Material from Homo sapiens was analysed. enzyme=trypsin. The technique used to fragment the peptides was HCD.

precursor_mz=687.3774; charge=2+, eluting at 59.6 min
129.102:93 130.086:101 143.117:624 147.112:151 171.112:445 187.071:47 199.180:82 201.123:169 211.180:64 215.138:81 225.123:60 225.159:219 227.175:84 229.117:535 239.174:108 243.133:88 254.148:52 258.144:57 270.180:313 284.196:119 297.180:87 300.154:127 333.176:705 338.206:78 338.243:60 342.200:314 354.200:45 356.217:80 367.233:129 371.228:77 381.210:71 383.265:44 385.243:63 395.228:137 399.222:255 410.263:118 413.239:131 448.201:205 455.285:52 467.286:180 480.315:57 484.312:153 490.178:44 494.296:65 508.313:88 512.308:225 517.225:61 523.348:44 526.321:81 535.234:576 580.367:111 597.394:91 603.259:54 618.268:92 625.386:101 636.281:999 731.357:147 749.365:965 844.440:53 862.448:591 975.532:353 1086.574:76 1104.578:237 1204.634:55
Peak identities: 129.102 [y1-H2O]; 130.086 [y1-NH3]; 143.117 [a2]; 147.112 [y1]; 171.112 [b2]; 187.071 [GE internal]; 199.180 [LL-CO internal]; 201.123 [VE-CO internal]; 215.138 [LT internal]; 225.123 [EL-H2O internal]; 227.175 [LL internal]; 229.117 [VE internal]; 243.133 [EL internal]; 258.144 [y2-H2O]; 270.180 [b3]; 333.176 [y3]; 338.206 [ELL-H2O internal]; 342.200 [IVE internal]; 356.217 [ELL internal]; 371.228 [a4]; 381.210 [b4-H2O]; 399.222 [b4]; 448.201 [y4]; 455.285 [IVEL internal]; 484.312 [a5]; 494.296 [b5-H2O]; 512.308 [b5]; 517.225 [y5-H2O]; 535.234 [y5]; 597.394 [a6]; 618.268 [y6-H2O]; 625.386 [b6]; 636.281 [y6]; 731.357 [y7-H2O]; 749.365 [y7]; 844.440 [y8-H2O]; 862.448 [y8]; 975.532 [y9]; 1104.578 [y10]
Candidates: {"GIVELLLTSDGEK": 0.99}
Mods: none
Precursor error: -3.4 ppm
Share of listed intensity explained: 81%
Cleavages seen: 10 of 12
Protein match: Beta-galactosidase-1-like protein 3 (GLB1L3, Q8NCI6)
Residues: 249-261
Residues whose order the peaks leave open: G1-I2, G11-E12